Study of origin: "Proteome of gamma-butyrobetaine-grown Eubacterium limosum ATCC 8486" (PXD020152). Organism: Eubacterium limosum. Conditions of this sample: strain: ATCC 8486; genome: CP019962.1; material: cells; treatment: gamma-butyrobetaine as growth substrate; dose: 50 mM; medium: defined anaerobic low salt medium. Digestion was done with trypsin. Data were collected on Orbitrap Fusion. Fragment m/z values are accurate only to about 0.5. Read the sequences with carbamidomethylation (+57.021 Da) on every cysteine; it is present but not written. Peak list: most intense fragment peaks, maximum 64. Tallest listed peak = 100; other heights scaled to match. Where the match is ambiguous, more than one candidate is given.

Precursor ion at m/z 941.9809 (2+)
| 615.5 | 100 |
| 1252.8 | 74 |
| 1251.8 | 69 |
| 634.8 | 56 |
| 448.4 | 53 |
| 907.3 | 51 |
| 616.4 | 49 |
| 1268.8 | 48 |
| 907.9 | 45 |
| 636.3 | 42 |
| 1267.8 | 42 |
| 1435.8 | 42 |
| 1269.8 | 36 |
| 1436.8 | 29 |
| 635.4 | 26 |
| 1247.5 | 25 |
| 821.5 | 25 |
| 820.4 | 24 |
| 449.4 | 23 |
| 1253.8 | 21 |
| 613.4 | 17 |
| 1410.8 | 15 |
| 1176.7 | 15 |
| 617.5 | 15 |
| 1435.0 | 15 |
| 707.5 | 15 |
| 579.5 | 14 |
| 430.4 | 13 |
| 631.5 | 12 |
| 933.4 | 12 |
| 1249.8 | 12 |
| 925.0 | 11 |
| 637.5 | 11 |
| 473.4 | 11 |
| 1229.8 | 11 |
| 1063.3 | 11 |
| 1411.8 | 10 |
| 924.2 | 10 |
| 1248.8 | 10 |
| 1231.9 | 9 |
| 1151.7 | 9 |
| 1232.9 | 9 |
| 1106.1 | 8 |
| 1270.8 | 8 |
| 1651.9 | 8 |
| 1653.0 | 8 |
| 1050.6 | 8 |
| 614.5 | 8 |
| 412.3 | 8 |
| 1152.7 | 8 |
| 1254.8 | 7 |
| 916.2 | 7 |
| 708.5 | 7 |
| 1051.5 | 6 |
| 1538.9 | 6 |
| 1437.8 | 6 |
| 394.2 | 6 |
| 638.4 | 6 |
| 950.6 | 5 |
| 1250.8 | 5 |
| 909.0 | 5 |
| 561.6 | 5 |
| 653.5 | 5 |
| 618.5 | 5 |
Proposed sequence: GVFGEELTTELAYQLGR
Confidence: good, 90%
PTMs: none | Formula: C84H131N21O28 | Calculated mass: 1881.9472 Da | Error: +0.0 ppm | Share of listed intensity explained: 18% | Bonds covered: 8 of 16 | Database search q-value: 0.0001 | Source protein: Phosphoglucosamine mutase (glmM, A0AAC9QWW3) | Protein positions: 12-28 | Species: Eubacterium limosum | Observed mass: 1881.947 Da | Order not fixed by the main ion series: G1-L7, T9-E10, G16-R17
Ions assigned:
y4 473.4
y5 636.3
y6 707.5
y7 820.4
y9 1050.6
y10 1151.7
b10 1063.3
b11 1176.7
b12 1247.5
b13 1410.8
b14 1538.9
b15 1651.9
y5 iso1 637.5
y6 iso1 708.5
y9 iso1 1051.5
y10 iso1 1152.7
b13 iso1 1411.8
b15 iso1 1653.0